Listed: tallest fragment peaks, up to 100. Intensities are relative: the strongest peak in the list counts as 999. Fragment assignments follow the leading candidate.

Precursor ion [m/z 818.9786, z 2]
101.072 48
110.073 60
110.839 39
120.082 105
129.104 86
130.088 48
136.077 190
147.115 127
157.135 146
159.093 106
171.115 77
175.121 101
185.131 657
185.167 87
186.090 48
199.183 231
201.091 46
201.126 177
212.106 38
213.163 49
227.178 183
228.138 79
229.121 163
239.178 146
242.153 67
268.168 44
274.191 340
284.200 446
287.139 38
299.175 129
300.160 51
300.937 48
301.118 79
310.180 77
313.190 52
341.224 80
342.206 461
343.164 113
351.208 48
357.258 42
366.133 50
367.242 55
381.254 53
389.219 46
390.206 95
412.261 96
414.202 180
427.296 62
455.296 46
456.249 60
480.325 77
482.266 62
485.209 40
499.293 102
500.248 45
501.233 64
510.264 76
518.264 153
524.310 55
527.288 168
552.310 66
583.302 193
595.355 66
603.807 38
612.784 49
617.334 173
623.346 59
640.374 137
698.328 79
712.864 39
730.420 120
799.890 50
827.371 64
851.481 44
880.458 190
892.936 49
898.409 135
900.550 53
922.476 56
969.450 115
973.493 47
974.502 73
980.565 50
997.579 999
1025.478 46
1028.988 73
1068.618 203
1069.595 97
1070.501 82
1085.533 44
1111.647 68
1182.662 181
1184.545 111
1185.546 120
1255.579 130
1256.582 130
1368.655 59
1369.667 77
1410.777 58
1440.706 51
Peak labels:
y(1) 147.115
y(3) 390.206
y(4) 518.264
y(5) 617.334
y(6) 730.420
y(9) 997.579
y(9)^2+ 499.293
y(10) 1068.618
y(11) 1182.662
y(13) 1410.777
b(2) 227.178
b(3) 342.206
b(4) 455.296
b(6) 640.374
y(1)-H2O 129.104
y(1)-NH3 130.088
y(4)-H2O 500.248
y(4)-NH3 501.233
b(5)-NH3 552.310
b(6)-NH3 623.346
a(2) 199.183
a(4) 427.296
int PGI 268.168
int GII 284.200
int LNA 299.175
int IVQ 341.224
int DLN 343.164
int PGII 381.254
int DLNA 414.202
int LDLN 456.249
int PGIIV 480.325
imm Q 101.072
ID: LLDLNAPGIIVQNEK [very strong, 99%]
Modified residues: none; Calculated mass: 1635.9196 Da; Matched intensity: 44%; Backbone bonds with an ion: 10 of 14; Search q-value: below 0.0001; Stretches of unproven order: P7-I9, N13-E14

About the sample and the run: Sample conditions: material: bacterial cells; medium: meat simulation medium; time: exponential growth phase. The peptides result from digestion with trypsin. The fragmentation method was HCD, and the measurements were made on Q Exactive HF-X.